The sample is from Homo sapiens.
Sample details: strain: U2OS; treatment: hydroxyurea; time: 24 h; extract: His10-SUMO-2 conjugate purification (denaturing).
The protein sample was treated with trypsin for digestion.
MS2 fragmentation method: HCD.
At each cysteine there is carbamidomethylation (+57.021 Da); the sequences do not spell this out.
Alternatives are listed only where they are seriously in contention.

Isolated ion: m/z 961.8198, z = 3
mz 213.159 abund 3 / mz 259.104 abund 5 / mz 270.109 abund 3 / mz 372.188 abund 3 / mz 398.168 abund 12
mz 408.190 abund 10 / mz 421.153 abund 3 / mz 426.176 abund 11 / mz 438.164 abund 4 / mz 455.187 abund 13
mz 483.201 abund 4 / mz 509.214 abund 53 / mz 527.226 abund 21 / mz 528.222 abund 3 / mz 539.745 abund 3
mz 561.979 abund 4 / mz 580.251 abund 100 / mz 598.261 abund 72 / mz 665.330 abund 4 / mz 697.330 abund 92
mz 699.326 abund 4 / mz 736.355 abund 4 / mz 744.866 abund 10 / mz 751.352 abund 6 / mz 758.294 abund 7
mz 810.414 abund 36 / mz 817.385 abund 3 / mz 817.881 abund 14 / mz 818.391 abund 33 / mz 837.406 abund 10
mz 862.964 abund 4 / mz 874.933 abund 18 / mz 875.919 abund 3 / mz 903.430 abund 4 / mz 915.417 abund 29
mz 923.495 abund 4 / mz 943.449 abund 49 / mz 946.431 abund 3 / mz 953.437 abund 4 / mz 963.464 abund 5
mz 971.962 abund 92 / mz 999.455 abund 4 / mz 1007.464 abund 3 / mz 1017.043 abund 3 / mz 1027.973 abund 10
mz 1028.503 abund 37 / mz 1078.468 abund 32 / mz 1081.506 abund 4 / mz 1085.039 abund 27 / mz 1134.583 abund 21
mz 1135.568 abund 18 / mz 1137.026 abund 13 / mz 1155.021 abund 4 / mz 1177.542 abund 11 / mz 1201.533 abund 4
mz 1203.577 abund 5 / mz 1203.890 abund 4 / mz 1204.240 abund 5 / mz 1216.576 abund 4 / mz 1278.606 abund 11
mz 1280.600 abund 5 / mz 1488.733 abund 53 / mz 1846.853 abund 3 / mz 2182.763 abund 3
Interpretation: QWQTAVIIGPDGQPLTVYPCHICTK isolated at M+1 0.55; Q(deam)WQTAVIIGPDGQPLTVYPCHICTK 0.30
Precursor neutral mass: 2882.438 Da (M+1 peak)
Explained peaks for the first candidate: y3 408.190; y7 915.417; y8 1078.468; y8++ 539.745; y9 1177.542; y10 1278.606; y12 1488.733; y12++ 744.866; y14++ 837.406; y16++ 943.449; y17++ 971.962; y18++ 1028.503; y19++ 1085.039; y20++ 1134.583; y12-NH3++ 736.355; y17-NH3++ 963.464; b3-NH3 426.176; b4-NH3 527.226; b5-NH3 598.261; b6-NH3 697.330; b7-NH3 810.414; b8-NH3 923.495; internal VI 213.159; internal GPD 270.109; internal PDGQ 398.168; internal YPC 421.153